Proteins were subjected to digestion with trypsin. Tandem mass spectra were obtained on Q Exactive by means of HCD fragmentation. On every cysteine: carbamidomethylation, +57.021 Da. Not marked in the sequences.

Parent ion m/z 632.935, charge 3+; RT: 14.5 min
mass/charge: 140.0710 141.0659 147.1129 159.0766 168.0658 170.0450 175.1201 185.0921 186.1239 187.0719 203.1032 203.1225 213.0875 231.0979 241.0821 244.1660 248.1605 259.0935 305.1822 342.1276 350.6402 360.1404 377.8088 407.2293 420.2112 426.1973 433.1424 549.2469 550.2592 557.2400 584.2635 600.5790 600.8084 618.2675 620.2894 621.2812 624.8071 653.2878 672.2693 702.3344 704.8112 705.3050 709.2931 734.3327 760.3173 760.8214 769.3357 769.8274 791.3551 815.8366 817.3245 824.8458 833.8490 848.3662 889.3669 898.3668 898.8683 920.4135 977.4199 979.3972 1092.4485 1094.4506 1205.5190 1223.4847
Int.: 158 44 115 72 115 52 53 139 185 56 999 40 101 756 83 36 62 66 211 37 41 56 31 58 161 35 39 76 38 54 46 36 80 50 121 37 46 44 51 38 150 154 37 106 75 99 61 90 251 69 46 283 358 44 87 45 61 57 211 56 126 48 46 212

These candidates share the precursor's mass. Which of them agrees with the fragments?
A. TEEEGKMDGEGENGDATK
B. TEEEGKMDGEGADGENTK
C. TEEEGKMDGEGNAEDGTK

TEEEGKMDGEGNAEDGTK, choice C.

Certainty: 99%
What each peak is: internal GT-H2O at 141.0659, y1 at 147.1129, internal GT at 159.0766, internal GK at 186.1239, internal EG at 187.0719, a2 at 203.1032, b2-H2O at 213.0875, b2 at 231.0979, internal EE-H2O at 241.0821, y2 at 248.1605, internal EE at 259.0935, y3 at 305.1822, b3-H2O at 342.1276, b3 at 360.1404, y4 at 420.2112, internal MDGE at 433.1424, y5 at 549.2469, y6 at 620.2894, y14++ at 704.8112, y7 at 734.3327, y15-H2O++ at 760.3173, y15-H2O++ iso1 at 760.8214, y8 at 791.3551, y16-H2O++ at 824.8458, y16++ at 833.8490, y17-H2O++ at 889.3669, y17++ at 898.3668, y17++ iso1 at 898.8683, y10 at 977.4199, y11 at 1092.4485, y12 at 1223.4847